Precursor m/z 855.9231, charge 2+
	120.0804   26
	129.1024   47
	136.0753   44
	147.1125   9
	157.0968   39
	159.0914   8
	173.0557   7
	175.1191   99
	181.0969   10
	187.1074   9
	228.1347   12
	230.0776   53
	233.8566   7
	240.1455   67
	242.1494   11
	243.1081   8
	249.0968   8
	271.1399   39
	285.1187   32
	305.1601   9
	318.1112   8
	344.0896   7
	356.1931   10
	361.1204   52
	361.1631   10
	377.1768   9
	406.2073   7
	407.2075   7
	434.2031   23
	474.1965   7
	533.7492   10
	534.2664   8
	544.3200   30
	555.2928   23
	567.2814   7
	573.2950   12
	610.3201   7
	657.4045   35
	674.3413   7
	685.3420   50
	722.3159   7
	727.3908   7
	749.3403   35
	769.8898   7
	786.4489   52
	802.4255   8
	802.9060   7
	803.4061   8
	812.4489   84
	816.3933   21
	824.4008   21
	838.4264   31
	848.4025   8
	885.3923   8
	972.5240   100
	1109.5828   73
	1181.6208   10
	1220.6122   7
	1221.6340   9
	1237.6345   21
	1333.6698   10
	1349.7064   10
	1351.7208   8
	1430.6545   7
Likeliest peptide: (+43.01)-EGMLQHWELGQALR
Chance of being right: 0.99
PTMs: carbamylation on the N-terminus
Molecular formula: C74H115N23O22S
Monoisotopic mass: 1709.8308 Da
Intensity explained: 41%
Bond coverage: 10 of 13
Organism: Homo sapiens
Precursor neutral mass: 1709.832 Da
Peaks accounted for: 175.1191 is y1; 544.3200 is y5; 657.4045 is y6; 786.4489 is y7; 972.5240 is y8; 1109.5828 is y9; 555.2928 is y9(2+); 1237.6345 is y10; 769.8898 is y13(2+); 173.0557 is b1; 230.0776 is b2; 361.1204 is b3; 474.1965 is b4; 1220.6122 is y10-NH3; 610.3201 is y10-H2O(2+); 242.1494 is internal LQ; 159.0914 is immonium W

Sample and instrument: The sample is from Homo sapiens. Recorded for this sample: material: lung tissue; clinical group: lung squamous cell carcinoma tumor; method: label-free LC-MS/MS, Q Exactive, basic reversed-phase fractionation; fraction: bRPLC fraction 01. The proteins had been digested by trypsin. Ion dissociation was performed by HCD.